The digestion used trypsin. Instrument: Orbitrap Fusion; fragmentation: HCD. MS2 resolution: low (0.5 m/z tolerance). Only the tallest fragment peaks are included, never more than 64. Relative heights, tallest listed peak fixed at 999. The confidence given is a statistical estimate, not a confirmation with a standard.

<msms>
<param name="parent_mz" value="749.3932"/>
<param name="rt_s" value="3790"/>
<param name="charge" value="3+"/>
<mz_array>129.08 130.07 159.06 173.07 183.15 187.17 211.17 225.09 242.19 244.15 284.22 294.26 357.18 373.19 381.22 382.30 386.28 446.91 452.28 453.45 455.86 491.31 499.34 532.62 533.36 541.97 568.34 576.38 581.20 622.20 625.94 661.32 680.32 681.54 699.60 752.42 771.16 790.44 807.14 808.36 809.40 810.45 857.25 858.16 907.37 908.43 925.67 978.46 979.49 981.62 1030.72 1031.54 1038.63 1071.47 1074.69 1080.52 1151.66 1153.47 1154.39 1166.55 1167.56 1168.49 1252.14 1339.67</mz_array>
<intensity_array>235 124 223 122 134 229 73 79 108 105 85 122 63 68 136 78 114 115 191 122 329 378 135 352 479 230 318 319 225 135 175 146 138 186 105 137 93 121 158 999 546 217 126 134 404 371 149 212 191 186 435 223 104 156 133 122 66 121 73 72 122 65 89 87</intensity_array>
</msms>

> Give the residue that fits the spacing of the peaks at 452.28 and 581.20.
The gap amounts to 128.92; the matching residue is glutamate (E) at residue mass 129.04.

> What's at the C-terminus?
K, lysine.

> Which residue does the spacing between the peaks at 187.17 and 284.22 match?
For a gap of 97.05, the match is proline (P), with residue mass 97.05.

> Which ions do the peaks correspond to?
y1-H2O: 129.08
a2: 159.06
b2: 187.17
b3: 284.22
y2: 294.26
y3: 381.22
y4: 452.28
y5: 581.20
b12-H2O++: 625.94
b13-H2O++: 661.32
y6: 680.32
b7-NH3: 752.42
y8-H2O: 790.44
y8: 808.36
y8 isotope: 809.40
y9: 907.37
y18++: 925.67
y10: 978.46
y20++: 1030.72
b11: 1167.56
b11 isotope: 1168.49
b13: 1339.67

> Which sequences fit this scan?
  VSPLTRDPTEATAVGAVEASFK | 99%

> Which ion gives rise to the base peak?
The signal at m/z 808.36 is annotated y8: the last 8 residues (GAVEASFK), charge 1+.

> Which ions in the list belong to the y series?
y2, y3, y4, y5, y6, y8, y9, y10, y18 and y20.